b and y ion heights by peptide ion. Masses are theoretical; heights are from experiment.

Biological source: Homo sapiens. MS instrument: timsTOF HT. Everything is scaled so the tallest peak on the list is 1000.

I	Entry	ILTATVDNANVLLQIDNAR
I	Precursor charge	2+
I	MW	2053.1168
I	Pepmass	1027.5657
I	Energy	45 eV
Peak m/z  Intensity Annotation
360.199   483       y3
399.260   396       b4
475.226   335       y4
500.308   645       b5
588.310   685       y5
599.376   543       b6
714.403   591       b7
716.369   1000      y6
829.453   597       y7
899.483   322       b9
942.537   208       y8
1013.526  665       b10
1041.605  335       y9
1112.595  450       b11
1155.648  383       y10
1338.763  396       b13
1455.755  201       y13
1554.823  161       y14

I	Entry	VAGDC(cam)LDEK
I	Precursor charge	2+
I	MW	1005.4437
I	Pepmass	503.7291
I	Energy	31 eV
Peak m/z  Intensity Annotation
276.155   455       y2
391.182   984       y3
503.192   667       b5
504.266   659       y4
664.297   935       y5
779.324   902       y6
836.345   1000      y7
907.383   602       y8

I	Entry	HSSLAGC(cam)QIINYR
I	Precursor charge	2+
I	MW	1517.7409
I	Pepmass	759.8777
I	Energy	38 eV
Peak m/z  Intensity Annotation
225.098   738       b2
312.130   215       b3
338.182   790       y2
425.214   944       b4
452.225   124       y3
496.251   1000      b5
553.273   309       b6
565.309   313       y4
678.393   288       y5
713.304   172       b7
806.452   348       y6
841.362   288       b8
954.446   408       b9
966.483   223       y7
1023.504  485       y8
1067.530  223       b10
1094.541  197       y9
1181.573  159       b11
1207.625  124       y10
1294.657  202       y11
1381.689  185       y12

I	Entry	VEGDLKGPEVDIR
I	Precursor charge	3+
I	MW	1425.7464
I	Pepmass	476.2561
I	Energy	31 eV
Peak m/z  Intensity Annotation
288.203   768       y2
513.801   1000      y9++
571.314   704       y10++
599.825   584       y11++
631.341   591       y5
664.346   394       y12++
728.394   831       y6
785.415   296       y7
796.420   387       b8
913.510   416       y8

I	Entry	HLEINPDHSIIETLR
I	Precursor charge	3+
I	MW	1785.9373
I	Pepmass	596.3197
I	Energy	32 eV
Peak m/z  Intensity Annotation
251.150   477       b2
380.193   285       b3
389.251   977       y3
478.733   308       b8++
484.780   593       y8++
493.277   262       b4
518.293   565       y4
522.249   313       b9++
578.791   949       b10++
590.820   308       y10++
607.320   210       b5
631.377   276       y5
635.333   150       b11++
647.841   458       y11++
704.373   323       b6
704.383   1000      y12++
744.461   383       y6
768.904   645       y13++
819.400   341       b7
825.446   477       y14++
831.493   355       y7
968.552   140       y8
1083.579  215       y9
1180.632  425       y10

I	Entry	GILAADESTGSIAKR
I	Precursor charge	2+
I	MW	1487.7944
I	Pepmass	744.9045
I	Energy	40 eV
Peak m/z  Intensity Annotation
284.197   754       b3
303.214   458       y2
355.234   669       b4
374.251   153       y3
426.271   576       b5
487.335   148       y4
541.298   140       b6
574.367   212       y5
631.389   259       y6
670.341   326       b7
732.436   313       y7
819.468   428       y8
858.420   593       b9
915.442   322       b10
948.511   178       y9
1063.538  352       y10
1115.558  470       b12
1134.575  441       y11
1205.612  1000      y12
1318.696  284       y13

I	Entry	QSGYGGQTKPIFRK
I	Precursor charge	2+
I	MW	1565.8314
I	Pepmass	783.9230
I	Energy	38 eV
Peak m/z  Intensity Annotation
273.119   615       b3
450.282   754       y3
550.226   631       b6
660.419   785       y5
907.427   338       b9
1131.663  1000      y10

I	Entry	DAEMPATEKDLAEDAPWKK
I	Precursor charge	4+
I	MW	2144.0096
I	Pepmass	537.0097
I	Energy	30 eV
Peak m/z  Intensity Annotation
275.208   1000      y2
447.154   785       b4
601.274   477       b11++
629.377   530       y5
744.404   523       y6
765.894   691       y13++
801.412   738       y14++
849.938   738       y15++
944.484   289       y8
1201.541  295       b11

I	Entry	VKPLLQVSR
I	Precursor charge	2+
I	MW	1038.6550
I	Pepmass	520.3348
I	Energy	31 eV
Peak m/z  Intensity Annotation
228.171   272       b2
361.219   552       y3
489.278   816       y4
602.362   201       y5
715.446   264       y6
812.499   1000      y7

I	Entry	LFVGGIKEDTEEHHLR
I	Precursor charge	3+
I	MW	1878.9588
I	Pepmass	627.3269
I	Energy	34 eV
Peak m/z  Intensity Annotation
346.185   724       y5++
360.228   362       b3
425.262   255       y3
461.230   1000      y7++
562.321   887       y4
583.265   873       y9++
647.313   475       y10++
691.363   518       y5
732.365   596       y12++
760.876   794       y13++
810.410   759       y14++
820.406   347       y6
844.493   277       b8
883.945   752       y15++
921.454   362       y7
1036.481  312       y8
1165.523  518       y9
1293.618  397       y10
1318.652  227       b12

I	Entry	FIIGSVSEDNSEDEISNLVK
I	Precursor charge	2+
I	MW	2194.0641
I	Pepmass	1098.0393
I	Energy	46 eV
Peak m/z  Intensity Annotation
431.265   431       b4
518.297   207       b5
560.340   144       y5
673.424   516       y6
833.440   426       b8
917.494   782       y8
1247.611  1000      y11
1491.681  298       y13
1522.654  282       b14

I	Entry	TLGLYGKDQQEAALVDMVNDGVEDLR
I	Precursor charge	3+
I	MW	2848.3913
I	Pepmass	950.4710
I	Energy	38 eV
Peak m/z  Intensity Annotation
385.245   314       b4
403.230   351       y3
532.273   233       y4
617.309   408       b11++
631.341   404       y5
652.828   400       b12++
688.346   1000      b13++
688.362   163       y6
737.864   547       y13++
744.888   155       b14++
794.422   388       b15++
851.936   335       b16++
917.432   253       y8
917.456   151       b17++
966.990   184       b18++
1016.501  180       y9
1058.994  428       y19++
1147.541  171       y10
1151.553  261       y21++
1262.568  494       y11